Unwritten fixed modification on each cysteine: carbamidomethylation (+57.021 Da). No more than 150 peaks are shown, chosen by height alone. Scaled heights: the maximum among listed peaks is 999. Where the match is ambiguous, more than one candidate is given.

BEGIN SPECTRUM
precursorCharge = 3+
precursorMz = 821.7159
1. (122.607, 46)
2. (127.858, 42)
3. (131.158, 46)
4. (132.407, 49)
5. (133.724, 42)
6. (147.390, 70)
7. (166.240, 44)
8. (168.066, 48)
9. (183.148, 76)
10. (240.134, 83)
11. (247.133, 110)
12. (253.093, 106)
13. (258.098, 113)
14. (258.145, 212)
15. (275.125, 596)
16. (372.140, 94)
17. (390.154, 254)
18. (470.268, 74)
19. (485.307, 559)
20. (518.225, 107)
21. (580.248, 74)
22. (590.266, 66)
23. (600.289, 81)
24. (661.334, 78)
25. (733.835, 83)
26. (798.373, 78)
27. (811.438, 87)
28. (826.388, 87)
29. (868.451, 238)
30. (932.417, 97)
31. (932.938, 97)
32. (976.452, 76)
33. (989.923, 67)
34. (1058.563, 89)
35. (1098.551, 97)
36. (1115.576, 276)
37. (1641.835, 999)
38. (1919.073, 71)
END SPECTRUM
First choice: HHDPLPEHSEWTEGPNDPIQK, probability 0.99
Molecular formula: C108H155N31O36 | Source protein: Ribosome-binding protein 1-like isoform X1 (LOC113504836, A0A7E5WSG9) | Taxon: Trichoplusia ni | Order not shown by the fragments: P4-L5, P6-E7, H8-E10, P15-N16, P18-K21
Peak assignments: a2 = 247.133, int HD = 253.093, y2-NH3 = 258.145, b2 = 275.125, b3-H2O = 372.140, b3 = 390.154, y4 = 485.307, b10++ = 590.266, b5 = 600.289, int PLPEHS = 661.334, b12++ = 733.835, y7 = 811.438, b7 = 826.388, y8 = 868.451, b16++ = 932.417, b17++ = 989.923, y10 = 1098.551

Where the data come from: The study covers Spodoptera frugiperda and Trichoplusia ni. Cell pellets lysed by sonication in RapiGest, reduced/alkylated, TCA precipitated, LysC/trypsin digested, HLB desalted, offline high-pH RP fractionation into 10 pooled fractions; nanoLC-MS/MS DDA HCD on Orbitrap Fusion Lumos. Sample conditions: strain: High Five; material: cells; extract: tryptic peptides, high pH reversed-phase prefractionated; method: MaxQuant Andromeda peak list, HCD FTMS. Digestion enzyme: trypsin. The peak lists were processed by MaxQuant, which moves fragments of known charge to their 1+ m/z.